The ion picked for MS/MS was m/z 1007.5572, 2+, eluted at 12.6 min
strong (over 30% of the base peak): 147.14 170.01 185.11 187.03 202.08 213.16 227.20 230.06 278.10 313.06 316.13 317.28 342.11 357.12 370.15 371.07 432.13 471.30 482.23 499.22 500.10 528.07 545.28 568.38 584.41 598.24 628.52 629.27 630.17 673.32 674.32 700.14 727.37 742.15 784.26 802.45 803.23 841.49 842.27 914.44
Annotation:
147.14: y1
202.08: a2
230.06: b2
313.06: b3-H2O
317.28: y3
370.15: b4-H2O
432.13: y4
499.22: b5-H2O
545.28: y5
673.32: y6
674.32: y6 M+1
727.37: b7-H2O
802.45: y7
Proposed sequence: QTTGEEVLLIQEKLDGIK
Conf.: fairly high, 90%
PTMs: none
Molecular formula: C88H152N22O31
Precursor error: +0.2 ppm
Cleavages seen: 7 of 17
Measured neutral mass: 2013.100 Da
Stretches of unproven order: Q1-T2, T3-Q11, G16-I17

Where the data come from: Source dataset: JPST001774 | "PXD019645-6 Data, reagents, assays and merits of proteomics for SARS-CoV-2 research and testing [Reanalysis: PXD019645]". Digestion was done with trypsin. Data acquired on Orbitrap Fusion Lumos. Fragment tolerance: 0.5 m/z.